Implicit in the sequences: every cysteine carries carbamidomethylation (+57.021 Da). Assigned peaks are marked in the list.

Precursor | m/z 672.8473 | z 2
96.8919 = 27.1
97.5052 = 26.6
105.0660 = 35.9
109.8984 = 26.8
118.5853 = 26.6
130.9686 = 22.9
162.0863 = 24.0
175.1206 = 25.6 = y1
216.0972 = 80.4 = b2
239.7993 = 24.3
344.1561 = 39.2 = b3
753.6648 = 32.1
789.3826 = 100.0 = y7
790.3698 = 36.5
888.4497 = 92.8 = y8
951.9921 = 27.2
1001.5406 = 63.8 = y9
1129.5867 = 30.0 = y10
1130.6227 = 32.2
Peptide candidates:
1. SQQLVNENSVAR, probability 90%
Mods: none; Mass error: +0.5 ppm; Share of listed intensity explained: 56%; Neutral mass: 1343.680 Da

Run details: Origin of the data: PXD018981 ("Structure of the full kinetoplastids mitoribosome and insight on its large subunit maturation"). Species listed for the study: Leishmania tarentolae and Trypanosoma cruzi cruzi. The digestion used trypsin. Acquisition instrument: Q Exactive.